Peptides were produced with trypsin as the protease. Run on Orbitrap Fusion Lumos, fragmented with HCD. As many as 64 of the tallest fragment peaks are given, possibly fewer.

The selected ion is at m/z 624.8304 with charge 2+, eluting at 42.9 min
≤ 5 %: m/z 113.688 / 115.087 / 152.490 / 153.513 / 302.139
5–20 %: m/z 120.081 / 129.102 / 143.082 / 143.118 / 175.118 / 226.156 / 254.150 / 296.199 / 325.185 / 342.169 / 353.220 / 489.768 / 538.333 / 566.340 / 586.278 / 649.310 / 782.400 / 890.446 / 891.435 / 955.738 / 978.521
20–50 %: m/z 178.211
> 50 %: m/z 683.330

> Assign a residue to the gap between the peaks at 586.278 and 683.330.
With a residue mass of 97.053, proline (P) matches the gap of 97.052.

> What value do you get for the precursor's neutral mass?
Using (m/z − 1.00728) × 2, the mass is 1247.646 Da.

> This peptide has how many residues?
The peptide is 13 residues long.

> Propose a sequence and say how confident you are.
AAAGPVVPPC[Carbamidomethyl]PGR
Certainty: almost certain, 99%

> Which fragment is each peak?
175.118 y1; 586.278 y5; 683.330 y6; 342.169 y6++; 782.400 y7; 978.521 y9; 489.768 y9++; 143.082 b2; 115.087 a2; 254.150 int(GPV); 296.199 int(PVV); 325.185 int(AGPV); 353.220 int(GPVV)

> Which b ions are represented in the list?
b2.

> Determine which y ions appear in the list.
y1, y5, y6, y7 and y9.

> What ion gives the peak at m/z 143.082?
The annotation at m/z 143.082 is b2, which stands for the first 2 residues (AA), charge 1+.